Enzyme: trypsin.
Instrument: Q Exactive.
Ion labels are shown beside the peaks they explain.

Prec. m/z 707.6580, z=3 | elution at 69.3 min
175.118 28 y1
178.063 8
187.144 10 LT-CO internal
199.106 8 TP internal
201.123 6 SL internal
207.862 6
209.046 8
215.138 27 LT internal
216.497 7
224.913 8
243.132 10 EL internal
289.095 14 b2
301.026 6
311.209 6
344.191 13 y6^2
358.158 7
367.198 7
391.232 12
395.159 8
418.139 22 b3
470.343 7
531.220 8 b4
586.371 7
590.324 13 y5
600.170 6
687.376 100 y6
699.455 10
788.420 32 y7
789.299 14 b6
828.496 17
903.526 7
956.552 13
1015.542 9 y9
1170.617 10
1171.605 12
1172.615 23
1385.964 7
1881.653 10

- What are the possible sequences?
  C(cam)QELEEMDANLTPSSLQR
Conf.: near certain, 99%

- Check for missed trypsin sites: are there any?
  Missed cleavages: none.

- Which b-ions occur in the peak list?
  b2, b3, b4 and b6.

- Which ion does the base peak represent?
  That peak, m/z 687.376, is y6: the last 6 residues (PSSLQR), charge 1+.